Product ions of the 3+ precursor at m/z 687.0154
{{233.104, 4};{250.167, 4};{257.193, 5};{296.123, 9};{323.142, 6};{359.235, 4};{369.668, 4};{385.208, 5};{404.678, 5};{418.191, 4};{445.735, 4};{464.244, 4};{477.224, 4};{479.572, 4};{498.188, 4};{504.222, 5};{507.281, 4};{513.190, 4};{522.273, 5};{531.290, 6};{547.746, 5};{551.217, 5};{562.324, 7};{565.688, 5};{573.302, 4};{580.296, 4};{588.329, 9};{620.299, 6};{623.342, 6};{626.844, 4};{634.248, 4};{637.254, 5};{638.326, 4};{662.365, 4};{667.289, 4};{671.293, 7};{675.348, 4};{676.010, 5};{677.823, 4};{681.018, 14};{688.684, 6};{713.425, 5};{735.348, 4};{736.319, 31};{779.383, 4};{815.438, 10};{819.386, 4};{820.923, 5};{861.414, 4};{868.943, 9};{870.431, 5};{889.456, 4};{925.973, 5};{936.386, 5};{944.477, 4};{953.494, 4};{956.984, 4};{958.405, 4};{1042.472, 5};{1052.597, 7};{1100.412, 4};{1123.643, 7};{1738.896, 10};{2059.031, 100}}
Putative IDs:
1. HANPC(cam)GVAEASTIKEAYLK	99%
PTMs: carbamidomethylation on C5
Elemental formula: C89H143N25O29S
Monoisotopic mass: 2058.0204 Da
Precursor mass error: +1.9 ppm
Matched intensity: 50%
Bond coverage: 10 of 18
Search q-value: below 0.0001
Source protein: Bifunctional purine biosynthesis protein PurH (purH, Q57B71)
Stretches of unproven order: H1-A2, P4-G6, T12-K14, E15-L18
Identified fragments: 323.142 b3; 504.222 b10^2+; 547.746 b11^2+; 562.324 y10^2+; 623.342 y5; 626.844 y11^2+; 637.254 b6; 662.365 y12^2+; 681.018 precursor-18^3+; 736.319 b7; 868.943 y16^2+; 925.973 y17^2+; 936.386 b9; 956.984 b18^2+; 1052.597 y9; 1123.643 y10; 2059.031 precursor

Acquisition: The sample under study is from Brucella abortus. Recorded for this sample: material: cell lysate; extract: Strep-tag affinity pull-down of MpcA (MagStrep XT beads). The protease here was trypsin. Analysis was carried out on timsTOF Pro.